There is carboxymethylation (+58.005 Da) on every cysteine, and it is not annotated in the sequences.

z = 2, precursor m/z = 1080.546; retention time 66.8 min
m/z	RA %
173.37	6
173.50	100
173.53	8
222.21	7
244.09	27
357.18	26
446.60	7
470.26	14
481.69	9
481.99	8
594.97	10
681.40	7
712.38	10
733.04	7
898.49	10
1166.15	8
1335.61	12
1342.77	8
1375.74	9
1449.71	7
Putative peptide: N(deam)QLIIEIDSLQAM(ox)NDGLQK
P(correct): 0.65
Other possibilities: NQ(deam)LIIEIDSLQAM(ox)NDGLQK [0.25]
Protein match: Paramyosin (MEDL_24660, A0A8S3RM96) | Residues: 148-166 | Observed mass: 2159.077 Da
Fragment matches (top candidate): b_2 244.09, b_3 357.18, b_4 470.26, y_12 1335.61, b_6 712.38

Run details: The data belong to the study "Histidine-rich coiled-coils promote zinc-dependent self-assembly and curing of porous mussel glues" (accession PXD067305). Species of origin: Mytilus edulis. The study examines a histidine-rich mussel foot protein (mefp-12) and its role in zinc-dependent assembly and curing of mussel adhesive plaques. Gel bands of mussel glue proteins were analysed by proteomics to identify proteins. Proteins were proteolysed with trypsin. These spectra were measured on Orbitrap Fusion.